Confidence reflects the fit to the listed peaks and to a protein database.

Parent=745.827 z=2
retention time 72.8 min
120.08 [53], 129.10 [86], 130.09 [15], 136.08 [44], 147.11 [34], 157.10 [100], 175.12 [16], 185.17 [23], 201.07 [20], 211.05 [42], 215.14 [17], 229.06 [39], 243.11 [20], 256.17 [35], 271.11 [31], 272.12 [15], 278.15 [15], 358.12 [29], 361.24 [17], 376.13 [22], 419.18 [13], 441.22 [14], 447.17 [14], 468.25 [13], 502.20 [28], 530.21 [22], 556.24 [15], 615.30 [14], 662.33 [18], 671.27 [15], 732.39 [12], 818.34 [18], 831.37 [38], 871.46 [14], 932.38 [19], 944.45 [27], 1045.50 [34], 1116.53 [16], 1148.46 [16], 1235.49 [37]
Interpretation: (carb)-LVSSENFDDYMK, 90%
Mods: carbamylation on the N-terminus
Calculated monoisotopic mass: 1489.6395 Da
Intensity explained: 48%
Cleavages seen: 10 of 11
Stretches of unproven order: S4-E5
Interpreted peaks: 120.08 [imm(F)]; 129.10 [a1+]; 130.09 [y1-NH3+]; 136.08 [imm(Y)]; 147.11 [y1+]; 157.10 [b1+]; 256.17 [b2+]; 278.15 [y2+]; 441.22 [y3+]; 556.24 [y4+]; 671.27 [y5+]; 818.34 [y6+]; 932.38 [y7+]; 1148.46 [y9+]; 1235.49 [y10+]

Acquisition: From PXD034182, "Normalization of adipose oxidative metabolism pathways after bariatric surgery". Origin (species): Homo sapiens. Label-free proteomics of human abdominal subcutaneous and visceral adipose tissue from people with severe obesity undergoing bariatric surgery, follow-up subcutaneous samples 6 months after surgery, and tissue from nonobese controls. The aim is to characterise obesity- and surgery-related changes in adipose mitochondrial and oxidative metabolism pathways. Sample conditions: material: subcutaneous abdominal adipose tissue; clinical group: morbid obesity; time: baseline (at surgery). Proteolysis was carried out with trypsin. The instrument in this experiment was Q Exactive HF; ions were fragmented by HCD.